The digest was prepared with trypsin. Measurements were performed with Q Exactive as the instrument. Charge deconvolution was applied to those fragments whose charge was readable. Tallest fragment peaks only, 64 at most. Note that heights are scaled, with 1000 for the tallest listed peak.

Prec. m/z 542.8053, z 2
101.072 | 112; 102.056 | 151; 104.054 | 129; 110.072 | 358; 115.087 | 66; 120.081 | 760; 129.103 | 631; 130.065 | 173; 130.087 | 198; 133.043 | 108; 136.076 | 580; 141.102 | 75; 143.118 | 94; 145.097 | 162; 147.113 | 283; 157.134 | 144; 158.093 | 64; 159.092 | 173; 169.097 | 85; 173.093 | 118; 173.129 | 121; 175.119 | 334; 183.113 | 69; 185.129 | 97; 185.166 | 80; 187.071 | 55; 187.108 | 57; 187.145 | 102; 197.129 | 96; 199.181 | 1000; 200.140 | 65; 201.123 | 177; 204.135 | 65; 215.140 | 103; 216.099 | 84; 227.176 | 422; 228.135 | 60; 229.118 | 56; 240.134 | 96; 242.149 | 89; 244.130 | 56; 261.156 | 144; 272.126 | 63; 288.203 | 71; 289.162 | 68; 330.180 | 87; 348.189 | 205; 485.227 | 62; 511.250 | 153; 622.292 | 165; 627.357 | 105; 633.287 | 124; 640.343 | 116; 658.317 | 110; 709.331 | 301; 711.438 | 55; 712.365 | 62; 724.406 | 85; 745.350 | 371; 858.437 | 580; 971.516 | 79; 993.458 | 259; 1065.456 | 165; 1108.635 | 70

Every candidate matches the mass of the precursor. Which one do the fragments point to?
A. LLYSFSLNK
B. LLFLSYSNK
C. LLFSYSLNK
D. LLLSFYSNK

D.

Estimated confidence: 99%
Matched peaks:
imm. F 120.081
y1-H2O 129.103
y1-NH3 130.087
imm. Y 136.076
y1 147.113
internal LS-CO 173.129
internal LS-H2O 183.113
a2 199.181
internal LS 201.123
b2 227.176
y2-NH3 244.130
y2 261.156
y3-H2O 330.180
y3 348.189
y4 511.250
y5 658.317
y6 745.350
y7 858.437
y8 971.516